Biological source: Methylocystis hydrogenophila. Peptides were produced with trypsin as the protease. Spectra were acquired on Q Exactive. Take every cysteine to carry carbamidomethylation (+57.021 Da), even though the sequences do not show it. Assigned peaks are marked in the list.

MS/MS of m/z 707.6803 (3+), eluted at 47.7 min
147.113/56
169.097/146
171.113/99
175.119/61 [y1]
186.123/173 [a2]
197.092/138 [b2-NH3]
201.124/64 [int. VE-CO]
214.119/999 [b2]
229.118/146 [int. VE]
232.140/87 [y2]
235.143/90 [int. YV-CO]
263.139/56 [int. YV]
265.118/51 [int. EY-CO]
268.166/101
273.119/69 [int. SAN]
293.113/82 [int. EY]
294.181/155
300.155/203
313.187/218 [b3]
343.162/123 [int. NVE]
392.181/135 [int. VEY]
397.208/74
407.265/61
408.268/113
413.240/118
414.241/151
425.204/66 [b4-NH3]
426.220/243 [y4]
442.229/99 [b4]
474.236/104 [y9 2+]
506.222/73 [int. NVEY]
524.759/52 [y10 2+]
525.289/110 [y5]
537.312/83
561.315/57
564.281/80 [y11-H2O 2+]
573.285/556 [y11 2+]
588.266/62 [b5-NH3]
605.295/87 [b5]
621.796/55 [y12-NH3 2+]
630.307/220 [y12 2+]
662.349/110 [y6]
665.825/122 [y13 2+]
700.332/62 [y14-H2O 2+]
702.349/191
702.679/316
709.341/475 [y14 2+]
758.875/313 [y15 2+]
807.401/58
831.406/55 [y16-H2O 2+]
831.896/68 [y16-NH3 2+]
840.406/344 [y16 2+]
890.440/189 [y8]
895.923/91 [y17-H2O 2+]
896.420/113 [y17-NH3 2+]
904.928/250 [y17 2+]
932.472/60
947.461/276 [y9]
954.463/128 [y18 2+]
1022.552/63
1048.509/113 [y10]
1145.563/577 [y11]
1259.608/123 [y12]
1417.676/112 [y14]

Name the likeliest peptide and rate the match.
VNVEYVSANPTGPMHVGHGR
Match probability: 99%
Other candidates: -